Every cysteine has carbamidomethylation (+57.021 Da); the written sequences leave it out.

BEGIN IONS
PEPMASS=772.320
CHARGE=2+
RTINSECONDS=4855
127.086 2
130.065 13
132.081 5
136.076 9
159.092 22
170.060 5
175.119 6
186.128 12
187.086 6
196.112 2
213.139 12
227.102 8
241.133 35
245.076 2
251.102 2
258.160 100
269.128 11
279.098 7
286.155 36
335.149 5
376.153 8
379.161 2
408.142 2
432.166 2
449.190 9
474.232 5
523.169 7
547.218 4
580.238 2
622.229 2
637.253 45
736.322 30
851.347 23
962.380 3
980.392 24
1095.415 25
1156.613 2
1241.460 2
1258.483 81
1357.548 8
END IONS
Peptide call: WVYDEDVGMNCR, firm
Modified residues: only the fixed ones
Elemental formula: C65H94N18O22S2
Bond coverage: 11 of 11
Source protein: DNA topoisomerase 2-beta (TOP2B, Q02880)
Protein positions: 83-94
Organism: Homo sapiens
Neutral mass: 1542.625 Da
Residues the ladder does not order: none
Annotation: a2 at 258.160; y10 at 1258.483; y5 at 637.253; b2 at 286.155; y6 at 736.322; y9 at 1095.415; y8 at 980.392; y7 at 851.347; imm. W at 159.092; imm. Y at 136.076; y3 at 449.190; y11 at 1357.548; int YDED at 523.169; int YD at 279.098; y1 at 175.119; y2 at 335.149; y8-H2O at 962.380; int YD-CO at 251.102; y10-NH3 at 1241.460; int YDE at 408.142; y3-NH3 at 432.166; y4 at 580.238; int DE at 245.076

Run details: Material from Homo sapiens was analysed. Conditions of this sample: material: peripheral blood mononuclear cell nuclear extract; treatment: none (nuclear proteome); extract: nuclear extract, FASP digest; method: label-free, SAX fractionation; fraction: SAX pH 3. Precursors were fragmented using HCD.